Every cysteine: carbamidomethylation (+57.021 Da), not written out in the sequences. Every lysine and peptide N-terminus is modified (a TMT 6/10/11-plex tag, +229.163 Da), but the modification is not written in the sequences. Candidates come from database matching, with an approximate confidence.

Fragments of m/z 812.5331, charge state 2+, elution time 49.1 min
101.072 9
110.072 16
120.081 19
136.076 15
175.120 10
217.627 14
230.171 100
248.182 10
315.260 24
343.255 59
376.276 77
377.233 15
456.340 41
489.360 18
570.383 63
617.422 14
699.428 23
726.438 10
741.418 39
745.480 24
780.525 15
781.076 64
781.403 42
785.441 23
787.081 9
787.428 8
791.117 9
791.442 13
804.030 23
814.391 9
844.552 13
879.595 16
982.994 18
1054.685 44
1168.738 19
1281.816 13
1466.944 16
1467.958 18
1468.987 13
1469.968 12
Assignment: LLNPLVQQLK - 99%
Matched intensity: 57%
Bond coverage: 8 of 9
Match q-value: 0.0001
Measured neutral mass: 1623.052 Da
Stretches of unproven order: P4-L5
Ions assigned: immonium Q = 101.07, tag ion = 230.17, a1 = 315.26, b1 = 343.26, y1 = 376.28, b2 = 456.34, y2 = 489.36, b3 = 570.38, y3 = 617.42, y4 = 745.48, b5 = 780.53, p-NH3++ = 804.03, y5 = 844.55, b6 = 879.60, y7 = 1054.69, y8 = 1168.74, y9 = 1281.82

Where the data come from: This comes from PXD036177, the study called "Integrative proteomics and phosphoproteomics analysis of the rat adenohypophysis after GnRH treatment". The sample was sourced from Rattus norvegicus. Sample details: material: adenohypophysis; multiplexed conditions: negative control and GnRH (gonadorelin) treated. Protease: trypsin. How were the spectra acquired? On Q Exactive HF, using HCD.